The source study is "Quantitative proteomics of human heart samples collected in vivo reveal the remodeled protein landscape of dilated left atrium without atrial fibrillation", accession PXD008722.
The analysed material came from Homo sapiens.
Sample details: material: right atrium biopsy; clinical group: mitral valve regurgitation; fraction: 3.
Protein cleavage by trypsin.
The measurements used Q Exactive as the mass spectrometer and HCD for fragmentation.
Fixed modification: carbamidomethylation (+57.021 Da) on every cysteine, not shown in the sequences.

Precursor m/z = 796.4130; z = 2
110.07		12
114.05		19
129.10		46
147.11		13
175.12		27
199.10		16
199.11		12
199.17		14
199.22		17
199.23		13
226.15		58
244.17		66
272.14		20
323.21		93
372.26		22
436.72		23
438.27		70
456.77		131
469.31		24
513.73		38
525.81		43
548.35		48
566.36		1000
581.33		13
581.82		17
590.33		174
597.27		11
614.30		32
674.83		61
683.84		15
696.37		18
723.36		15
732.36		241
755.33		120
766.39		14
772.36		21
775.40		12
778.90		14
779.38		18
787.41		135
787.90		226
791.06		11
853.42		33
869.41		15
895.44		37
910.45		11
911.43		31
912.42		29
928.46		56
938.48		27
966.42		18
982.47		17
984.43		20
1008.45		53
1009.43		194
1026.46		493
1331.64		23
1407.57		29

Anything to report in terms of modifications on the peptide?
Yes. Mods: acetylation on the N-terminus.

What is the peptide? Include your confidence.
(ac)-SAPDEGRRDPPKPK
P(correct): 99%

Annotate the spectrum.
147.11 y1, 244.17 y2, 372.26 y3, 469.31 y4, 566.36 y5, 525.81 y9++, 590.33 y10++, 696.37 y12++, 755.33 b7, 911.43 b8, 1026.46 b9, 513.73 b9++, 674.83 b12++, 723.36 b13++, 129.10 y1-H2O, 226.15 y2-H2O, 581.33 y10-H2O++, 581.82 y10-NH3++, 1008.45 b9-H2O, 1009.43 b9-NH3, 1331.64 b12-NH3, 787.41 p-H2O++, 787.90 p-NH3++, 272.14 internal RD, 323.21 internal PPK

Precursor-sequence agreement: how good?
0.0 ppm, based on a calculated m/z of 796.4130.

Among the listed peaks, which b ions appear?
b7, b8, b9, b12 and b13.

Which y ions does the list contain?
y1, y2, y3, y4, y5, y9, y10 and y12.